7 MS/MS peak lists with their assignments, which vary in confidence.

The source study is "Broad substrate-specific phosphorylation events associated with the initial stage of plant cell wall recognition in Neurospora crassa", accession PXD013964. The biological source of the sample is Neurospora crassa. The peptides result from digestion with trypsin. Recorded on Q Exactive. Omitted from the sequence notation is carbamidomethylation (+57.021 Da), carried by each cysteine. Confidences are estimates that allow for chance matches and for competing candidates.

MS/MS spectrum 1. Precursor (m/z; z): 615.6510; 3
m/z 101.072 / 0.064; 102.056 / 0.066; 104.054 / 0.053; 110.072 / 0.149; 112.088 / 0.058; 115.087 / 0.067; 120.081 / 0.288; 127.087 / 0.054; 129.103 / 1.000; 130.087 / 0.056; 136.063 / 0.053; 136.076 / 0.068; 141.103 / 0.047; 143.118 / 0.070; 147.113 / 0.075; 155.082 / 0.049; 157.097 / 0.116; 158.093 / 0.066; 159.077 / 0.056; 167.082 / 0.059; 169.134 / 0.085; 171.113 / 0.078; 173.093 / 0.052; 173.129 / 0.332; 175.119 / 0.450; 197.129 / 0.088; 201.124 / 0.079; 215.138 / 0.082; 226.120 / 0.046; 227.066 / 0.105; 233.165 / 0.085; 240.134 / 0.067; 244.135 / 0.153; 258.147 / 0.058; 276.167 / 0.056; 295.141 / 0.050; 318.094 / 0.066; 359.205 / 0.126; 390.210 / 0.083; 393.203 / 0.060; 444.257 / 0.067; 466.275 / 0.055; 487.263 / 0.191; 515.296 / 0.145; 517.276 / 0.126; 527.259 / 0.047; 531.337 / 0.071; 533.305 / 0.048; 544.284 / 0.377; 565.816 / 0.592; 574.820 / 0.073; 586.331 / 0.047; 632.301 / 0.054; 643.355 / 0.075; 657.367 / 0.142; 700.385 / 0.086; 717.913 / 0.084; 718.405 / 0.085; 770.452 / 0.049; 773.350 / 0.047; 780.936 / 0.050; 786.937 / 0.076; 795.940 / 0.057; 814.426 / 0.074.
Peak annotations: 175.119 y1; 390.210 y4; 487.263 y5; 244.135 y5++; 544.284 y6; 657.367 y7; 770.452 y8; 717.913 y14++; 157.097 b2; 158.093 y1-NH3; 527.259 y6-NH3; 795.940 y16-H3PO4++; 226.120 b3-H3PO4; 129.103 a2; 101.072 immonium Q; 112.088 immonium R-NH3
Proposed peptide: GVS(ph)SPVRQPSLLGPGSAR, 65% or GVSS(ph)PVRQPSLLGPGSAR, 35%
The doubt is over which residue is modified.

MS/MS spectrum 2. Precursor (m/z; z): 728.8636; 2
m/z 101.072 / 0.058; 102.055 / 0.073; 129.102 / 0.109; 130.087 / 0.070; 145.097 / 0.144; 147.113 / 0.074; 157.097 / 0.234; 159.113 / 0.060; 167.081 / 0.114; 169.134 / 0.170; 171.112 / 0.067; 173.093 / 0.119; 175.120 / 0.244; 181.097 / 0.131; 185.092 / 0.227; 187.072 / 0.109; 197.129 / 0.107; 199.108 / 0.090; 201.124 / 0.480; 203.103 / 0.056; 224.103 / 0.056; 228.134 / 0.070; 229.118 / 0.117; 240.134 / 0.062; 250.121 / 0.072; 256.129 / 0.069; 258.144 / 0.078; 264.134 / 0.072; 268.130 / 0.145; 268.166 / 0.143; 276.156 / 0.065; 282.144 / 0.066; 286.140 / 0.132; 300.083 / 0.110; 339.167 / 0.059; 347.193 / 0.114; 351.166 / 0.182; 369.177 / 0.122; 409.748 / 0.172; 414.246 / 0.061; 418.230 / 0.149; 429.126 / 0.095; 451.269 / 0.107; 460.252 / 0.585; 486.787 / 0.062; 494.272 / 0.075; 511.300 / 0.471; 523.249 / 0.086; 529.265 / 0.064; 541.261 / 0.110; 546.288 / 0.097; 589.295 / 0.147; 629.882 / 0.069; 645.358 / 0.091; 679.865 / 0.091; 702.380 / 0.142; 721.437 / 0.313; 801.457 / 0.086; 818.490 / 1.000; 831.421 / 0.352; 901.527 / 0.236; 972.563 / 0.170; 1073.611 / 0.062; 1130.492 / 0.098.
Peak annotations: 175.120 y1; 414.246 y4; 511.300 y5; 721.437 y7; 818.490 y8; 409.748 y8++; 185.092 b2; 286.140 b3; 494.272 y5-NH3; 801.457 y8-NH3; 901.527 y9-H3PO4; 451.269 y9-H3PO4++; 972.563 y10-H3PO4; 486.787 y10-H3PO4++; 1073.611 y11-H3PO4; 167.081 b2-H2O; 268.130 b3-H2O; 369.177 b4-H2O; 541.261 b6-H3PO4; 157.097 a2; 258.144 a3; 145.097 int TA-CO; 171.112 int PT-CO; 173.093 int TA; 181.097 int PT-H2O; 199.108 int PT; 203.103 int TT; 240.134 int PAA
Proposed peptide: SPTTAT(ph)PPLPPAAR, 99%
Mass error: +0.2 ppm
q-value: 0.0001

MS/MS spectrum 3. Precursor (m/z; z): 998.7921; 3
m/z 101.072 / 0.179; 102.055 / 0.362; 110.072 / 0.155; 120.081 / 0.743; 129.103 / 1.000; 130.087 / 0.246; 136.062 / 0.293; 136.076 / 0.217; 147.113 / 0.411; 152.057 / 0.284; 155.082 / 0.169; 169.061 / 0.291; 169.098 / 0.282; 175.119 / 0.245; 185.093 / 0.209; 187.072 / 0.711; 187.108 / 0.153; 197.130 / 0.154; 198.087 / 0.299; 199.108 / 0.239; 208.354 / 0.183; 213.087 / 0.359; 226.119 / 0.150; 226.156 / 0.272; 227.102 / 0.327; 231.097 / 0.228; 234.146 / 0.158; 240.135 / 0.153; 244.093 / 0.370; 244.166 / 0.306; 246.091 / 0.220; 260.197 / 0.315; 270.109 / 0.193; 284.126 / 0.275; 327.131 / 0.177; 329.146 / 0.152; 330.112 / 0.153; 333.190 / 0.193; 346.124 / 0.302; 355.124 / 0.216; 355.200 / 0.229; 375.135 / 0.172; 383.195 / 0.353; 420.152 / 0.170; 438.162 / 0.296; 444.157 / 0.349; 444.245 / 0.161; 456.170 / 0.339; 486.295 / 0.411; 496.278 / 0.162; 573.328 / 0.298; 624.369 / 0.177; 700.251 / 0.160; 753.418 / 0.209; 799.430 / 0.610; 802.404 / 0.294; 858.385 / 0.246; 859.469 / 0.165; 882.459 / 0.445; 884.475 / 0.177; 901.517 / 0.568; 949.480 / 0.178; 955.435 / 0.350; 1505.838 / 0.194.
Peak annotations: 147.113 y1; 260.197 y2; 486.295 y4; 573.328 y5; 799.430 y7; 802.404 y14++; 187.072 b2; 244.093 b3; 129.103 y1-H2O; 130.087 y1-NH3; 882.459 y8-H3PO4; 1505.838 y14-H3PO4; 753.418 y14-H3PO4++; 169.061 b2-H2O; 355.124 b4-H2O; 456.170 b5-H2O; 700.251 b7-H2O; 102.055 a1; 284.126 int PEG; 329.146 int DVN; 346.124 int TED; 375.135 int NME; 383.195 int PEGV; 496.278 int PEGVI; 624.369 int PEGVIK
Proposed peptide: EGGETEDVNMESIPEGVIKT(ph)PESPELK, 90%
Mass error: +2.7 ppm
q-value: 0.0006

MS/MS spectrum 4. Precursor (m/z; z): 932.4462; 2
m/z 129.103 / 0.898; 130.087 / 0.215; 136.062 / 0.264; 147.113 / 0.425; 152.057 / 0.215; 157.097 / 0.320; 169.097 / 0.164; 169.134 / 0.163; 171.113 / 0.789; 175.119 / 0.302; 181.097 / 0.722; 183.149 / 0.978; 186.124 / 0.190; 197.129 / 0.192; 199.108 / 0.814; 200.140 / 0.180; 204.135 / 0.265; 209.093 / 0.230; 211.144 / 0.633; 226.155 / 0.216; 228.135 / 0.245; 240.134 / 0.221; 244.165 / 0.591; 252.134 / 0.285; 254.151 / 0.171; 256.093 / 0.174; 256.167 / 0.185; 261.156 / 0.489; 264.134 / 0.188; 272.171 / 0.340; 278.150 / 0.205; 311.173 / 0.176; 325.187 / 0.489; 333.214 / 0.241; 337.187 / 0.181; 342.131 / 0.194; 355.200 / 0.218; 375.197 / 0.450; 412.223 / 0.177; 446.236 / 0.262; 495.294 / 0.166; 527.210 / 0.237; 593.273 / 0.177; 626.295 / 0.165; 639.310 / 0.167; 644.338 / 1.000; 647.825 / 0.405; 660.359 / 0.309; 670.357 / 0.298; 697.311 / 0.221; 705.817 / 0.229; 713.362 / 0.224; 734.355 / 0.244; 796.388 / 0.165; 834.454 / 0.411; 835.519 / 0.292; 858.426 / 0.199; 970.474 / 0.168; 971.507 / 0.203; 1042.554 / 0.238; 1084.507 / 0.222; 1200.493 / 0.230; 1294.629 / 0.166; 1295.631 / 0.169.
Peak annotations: 147.113 y1; 204.135 y2; 261.156 y3; 375.197 y4; 446.236 y5; 644.338 y7; 1200.493 y12; 705.817 y14++; 157.097 b2; 256.167 b3; 130.087 y1-NH3; 186.124 y2-H2O; 713.362 y8-H3PO4; 697.311 y14-NH3++; 129.103 a2; 254.151 int GVP; 325.187 int PIN; 355.200 int GVPT; 412.223 int PINS
Proposed peptide: VGVPTPINSSTS(ph)PTANGGK, 80% or VGVPTPINSS(ph)TSPTANGGK, 10%
The doubt is over which residue is modified.

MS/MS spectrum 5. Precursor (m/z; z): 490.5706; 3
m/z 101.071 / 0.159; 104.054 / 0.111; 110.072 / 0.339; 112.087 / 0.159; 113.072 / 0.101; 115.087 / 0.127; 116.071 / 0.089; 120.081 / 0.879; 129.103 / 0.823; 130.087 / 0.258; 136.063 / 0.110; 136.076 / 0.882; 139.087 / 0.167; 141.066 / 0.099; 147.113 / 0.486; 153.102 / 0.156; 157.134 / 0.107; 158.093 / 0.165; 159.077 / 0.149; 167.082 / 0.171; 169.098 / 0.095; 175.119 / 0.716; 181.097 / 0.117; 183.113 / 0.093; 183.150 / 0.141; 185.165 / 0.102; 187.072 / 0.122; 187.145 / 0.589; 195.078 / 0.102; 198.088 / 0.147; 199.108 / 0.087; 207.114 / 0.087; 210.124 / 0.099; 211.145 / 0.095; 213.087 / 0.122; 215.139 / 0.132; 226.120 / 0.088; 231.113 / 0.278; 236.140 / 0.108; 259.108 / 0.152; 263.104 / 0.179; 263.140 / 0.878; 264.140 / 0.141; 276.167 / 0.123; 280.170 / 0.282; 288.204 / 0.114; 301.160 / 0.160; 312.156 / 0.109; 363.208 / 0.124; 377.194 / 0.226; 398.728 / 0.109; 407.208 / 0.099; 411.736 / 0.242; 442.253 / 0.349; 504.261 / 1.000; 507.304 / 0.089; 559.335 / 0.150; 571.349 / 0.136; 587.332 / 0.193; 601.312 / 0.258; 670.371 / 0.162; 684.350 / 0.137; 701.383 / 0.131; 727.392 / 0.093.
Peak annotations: 175.119 y1; 276.167 y2; 407.208 y3; 504.261 y4; 601.312 y5; 301.160 y5++; 377.194 b3; 587.332 b5; 158.093 y1-NH3; 684.350 y6-H3PO4; 670.371 b6-H2O; 559.335 a5; 104.054 immonium M; 112.087 immonium R-NH3; 136.076 immonium Y
Proposed peptide: YGRPLTT(ph)PPMTR, 90% or YGRPLT(ph)TPPMTR, 10%
The doubt is over which residue is modified.
Mass error: +0.1 ppm

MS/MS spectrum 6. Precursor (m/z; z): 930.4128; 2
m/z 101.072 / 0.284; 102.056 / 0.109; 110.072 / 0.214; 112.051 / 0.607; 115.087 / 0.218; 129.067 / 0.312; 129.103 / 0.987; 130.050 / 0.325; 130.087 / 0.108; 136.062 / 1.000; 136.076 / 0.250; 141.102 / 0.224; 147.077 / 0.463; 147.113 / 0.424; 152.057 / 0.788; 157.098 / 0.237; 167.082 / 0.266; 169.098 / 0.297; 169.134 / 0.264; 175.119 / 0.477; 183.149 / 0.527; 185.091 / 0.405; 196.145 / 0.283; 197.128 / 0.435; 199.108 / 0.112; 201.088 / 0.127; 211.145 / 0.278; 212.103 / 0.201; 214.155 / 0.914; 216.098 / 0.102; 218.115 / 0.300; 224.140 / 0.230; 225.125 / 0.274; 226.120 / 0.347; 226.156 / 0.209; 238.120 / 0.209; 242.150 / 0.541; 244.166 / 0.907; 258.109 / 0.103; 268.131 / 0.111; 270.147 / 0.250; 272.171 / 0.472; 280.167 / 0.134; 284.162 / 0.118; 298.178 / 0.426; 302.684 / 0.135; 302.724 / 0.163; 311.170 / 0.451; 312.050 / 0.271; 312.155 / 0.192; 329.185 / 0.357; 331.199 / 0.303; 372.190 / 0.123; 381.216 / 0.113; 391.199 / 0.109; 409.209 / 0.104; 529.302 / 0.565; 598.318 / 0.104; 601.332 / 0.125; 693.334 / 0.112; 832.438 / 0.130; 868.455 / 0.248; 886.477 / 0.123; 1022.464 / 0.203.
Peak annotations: 147.113 y1; 244.166 y2; 331.199 y3; 529.302 y5; 242.150 b2; 329.185 b3; 129.103 y1-H2O; 130.087 y1-NH3; 226.156 y2-H2O; 598.318 y6-H3PO4; 868.455 y9-H3PO4; 224.140 b2-H2O; 225.125 b2-NH3; 311.170 b3-H2O; 312.155 b3-NH3; 409.209 b4-NH3; 101.072 a1; 214.155 a2; 280.167 int ISP-H2O; 298.178 int ISP
Proposed peptide: QISPLS(ph)TSGNVS(ph)PTSPK, 35% or QISPLST(ph)SGNVS(ph)PTSPK, 30% or QISPLSTS(ph)GNVS(ph)PTSPK, 25%
The doubt is over which residue is modified.

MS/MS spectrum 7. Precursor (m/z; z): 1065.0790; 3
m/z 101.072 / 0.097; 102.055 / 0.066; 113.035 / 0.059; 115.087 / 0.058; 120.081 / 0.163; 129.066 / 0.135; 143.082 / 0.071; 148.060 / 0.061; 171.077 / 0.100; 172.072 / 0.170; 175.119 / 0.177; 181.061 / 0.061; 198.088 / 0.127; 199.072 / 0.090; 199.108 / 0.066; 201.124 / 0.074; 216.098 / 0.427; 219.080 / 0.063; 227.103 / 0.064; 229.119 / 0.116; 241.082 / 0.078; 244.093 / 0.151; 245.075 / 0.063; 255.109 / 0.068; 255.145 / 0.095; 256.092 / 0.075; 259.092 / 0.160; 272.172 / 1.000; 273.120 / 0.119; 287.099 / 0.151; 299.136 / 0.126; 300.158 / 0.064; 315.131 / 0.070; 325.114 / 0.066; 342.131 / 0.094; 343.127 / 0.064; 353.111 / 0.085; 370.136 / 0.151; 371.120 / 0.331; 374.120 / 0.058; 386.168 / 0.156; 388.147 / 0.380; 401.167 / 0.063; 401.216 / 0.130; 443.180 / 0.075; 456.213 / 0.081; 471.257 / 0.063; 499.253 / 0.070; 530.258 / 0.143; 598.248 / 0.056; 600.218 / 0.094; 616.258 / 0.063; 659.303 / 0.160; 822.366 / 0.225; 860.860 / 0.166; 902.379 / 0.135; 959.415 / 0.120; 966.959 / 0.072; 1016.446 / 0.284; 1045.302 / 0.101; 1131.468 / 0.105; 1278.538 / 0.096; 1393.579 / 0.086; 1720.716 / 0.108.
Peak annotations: 175.119 y1; 272.172 y2; 401.216 y3; 530.258 y4; 659.303 y5; 822.366 y6; 959.415 y7; 1016.446 y8; 1131.468 y9; 1278.538 y10; 1393.579 y11; 1720.716 y14; 860.860 y14++; 216.098 b2; 273.120 b3; 388.147 b4; 616.258 b6; 255.145 y2-NH3; 902.379 y15-H3PO4++; 198.088 b2-H2O; 199.072 b2-NH3; 255.109 b3-H2O; 256.092 b3-NH3; 370.136 b4-H2O; 371.120 b4-NH3; 598.248 b6-H2O; 172.072 int NG; 199.108 int PT; 201.124 int DI-CO; 219.080 int MS; 227.103 int EP; 229.119 int DI; 241.082 int EE-H2O; 245.075 int ED; 259.092 int EE; 287.099 int NGD; 401.167 int GDID; 443.180 int PTED; 102.055 immonium E; 120.081 immonium F
Proposed peptide: TNGDIDMSSADANT(ph)PTEDFDGHYEEEPR, 90%
Mass error: +0.4 ppm